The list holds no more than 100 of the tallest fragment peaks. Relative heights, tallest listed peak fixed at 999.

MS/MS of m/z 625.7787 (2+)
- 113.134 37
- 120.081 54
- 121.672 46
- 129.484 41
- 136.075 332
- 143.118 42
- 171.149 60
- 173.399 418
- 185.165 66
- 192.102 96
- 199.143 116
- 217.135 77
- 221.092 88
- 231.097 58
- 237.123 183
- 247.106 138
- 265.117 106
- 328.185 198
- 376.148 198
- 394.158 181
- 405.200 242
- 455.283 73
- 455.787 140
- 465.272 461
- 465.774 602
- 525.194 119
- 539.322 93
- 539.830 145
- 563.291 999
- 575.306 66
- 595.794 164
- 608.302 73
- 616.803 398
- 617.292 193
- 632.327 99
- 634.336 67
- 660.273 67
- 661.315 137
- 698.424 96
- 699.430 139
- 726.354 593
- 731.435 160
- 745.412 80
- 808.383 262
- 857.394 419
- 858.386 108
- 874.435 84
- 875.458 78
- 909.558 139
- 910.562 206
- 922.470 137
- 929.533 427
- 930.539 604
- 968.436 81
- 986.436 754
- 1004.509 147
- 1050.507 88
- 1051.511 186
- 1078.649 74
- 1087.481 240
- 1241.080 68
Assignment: YTEMYPGFSR
Match confidence: 0.99
Modified residues: none
Molecular formula: C57H79N13O17S
Intensity explained: 36%
Bond coverage: 5 of 9
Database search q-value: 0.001
Source protein: Rubrerythrin-1 (rbr1, A0A0D8FWX3)
Protein positions: 94-103
Taxon: Ferrimicrobium acidiphilum
Measured neutral mass: 1249.543 Da
Termini: one end was not made by the enzyme
Order not shown by the fragments: P6-R10
Peak annotations: 120.081 is Imm-F, 136.075 is Imm-Y, 237.123 is a2, 247.106 is b2-H2O, 265.117 is b2, 376.148 is b3-H2O, 394.158 is b3, 525.194 is b4, 563.291 is y5, 726.354 is y6, 857.394 is y7, 986.436 is y8, 1087.481 is y9

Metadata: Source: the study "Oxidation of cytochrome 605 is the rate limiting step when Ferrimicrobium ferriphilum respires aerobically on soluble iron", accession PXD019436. This one is from Ferrimicrobium acidiphilum DSM 19497. Conditions of this sample: run type: fraction series; strain: DSM 19497; material: cells; fraction: basic reverse phase fraction 09. The protein sample was treated with trypsin for digestion. Instrument: Orbitrap Fusion (fragmentation by HCD).